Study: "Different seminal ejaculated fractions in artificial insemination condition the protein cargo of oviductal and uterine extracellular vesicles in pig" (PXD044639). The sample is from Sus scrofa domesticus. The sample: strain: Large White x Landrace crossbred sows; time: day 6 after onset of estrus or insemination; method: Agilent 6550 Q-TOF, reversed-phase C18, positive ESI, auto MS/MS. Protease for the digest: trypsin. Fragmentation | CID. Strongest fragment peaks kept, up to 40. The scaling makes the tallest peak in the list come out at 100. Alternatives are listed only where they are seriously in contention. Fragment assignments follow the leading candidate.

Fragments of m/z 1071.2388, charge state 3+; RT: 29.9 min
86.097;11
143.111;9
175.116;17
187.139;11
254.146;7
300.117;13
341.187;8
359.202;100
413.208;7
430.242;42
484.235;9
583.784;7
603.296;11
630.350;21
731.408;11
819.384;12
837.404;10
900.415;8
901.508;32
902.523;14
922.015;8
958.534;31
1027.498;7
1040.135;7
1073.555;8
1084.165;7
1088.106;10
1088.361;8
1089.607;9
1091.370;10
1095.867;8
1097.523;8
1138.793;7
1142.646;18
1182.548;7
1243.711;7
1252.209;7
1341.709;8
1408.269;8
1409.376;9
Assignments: L/I immonium 86.097, y1 175.116, b3-H2O 300.117, y3-H2O 341.187, y3 359.202, b4-H2O 413.208, y4 430.242, b5-H2O 484.235, b6 603.296, y6 630.350, y7 731.408, b8-H2O 819.384, b8 837.404, y9 901.508, y10 958.534, y12 1142.646
Peptide: SETIATYALC[Carbamidomethyl]SFANIGSLGIAIGGLTSIAPSR, probable
Chemical formula: C141H231N37O46S
Error: +10.9 ppm
Bond coverage: 10 of 31
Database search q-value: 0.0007
Precursor neutral mass: 3210.695 Da